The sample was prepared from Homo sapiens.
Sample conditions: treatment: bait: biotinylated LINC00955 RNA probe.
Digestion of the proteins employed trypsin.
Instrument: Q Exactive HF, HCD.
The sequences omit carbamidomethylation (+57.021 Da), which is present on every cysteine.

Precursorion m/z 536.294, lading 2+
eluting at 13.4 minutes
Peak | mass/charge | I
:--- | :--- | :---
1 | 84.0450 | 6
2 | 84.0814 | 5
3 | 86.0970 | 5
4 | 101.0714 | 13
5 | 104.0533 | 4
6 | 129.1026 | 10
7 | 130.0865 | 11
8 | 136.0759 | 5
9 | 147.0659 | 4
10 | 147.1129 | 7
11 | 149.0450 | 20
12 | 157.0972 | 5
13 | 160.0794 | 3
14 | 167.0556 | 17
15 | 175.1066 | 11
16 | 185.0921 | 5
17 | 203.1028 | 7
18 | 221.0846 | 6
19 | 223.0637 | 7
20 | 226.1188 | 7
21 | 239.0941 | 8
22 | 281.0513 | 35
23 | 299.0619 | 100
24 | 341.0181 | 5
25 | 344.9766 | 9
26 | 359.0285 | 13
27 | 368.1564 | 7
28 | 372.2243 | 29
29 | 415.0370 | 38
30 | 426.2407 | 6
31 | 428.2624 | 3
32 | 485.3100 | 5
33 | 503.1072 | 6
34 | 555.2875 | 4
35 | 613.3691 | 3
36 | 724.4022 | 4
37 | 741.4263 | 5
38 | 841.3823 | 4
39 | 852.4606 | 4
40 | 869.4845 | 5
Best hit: QQQLGQELK
Confidence in the match: 90%
Modifications: none | Monoisotopic mass: 1070.5720 Da | Matched intensity: 15% | Source protein: Transcription factor E2F2 (E2F2, Q14209) | Organism: Homo sapiens
Interpreted peaks: 84.0450 imm. E-18, 84.0814 imm. K-17, 86.0970 imm. L/I, 101.0714 a_1, 129.1026 y_1-18, 130.0865 y_1-17, 147.1129 y_1, 368.1564 b_3-17, 555.2875 b_5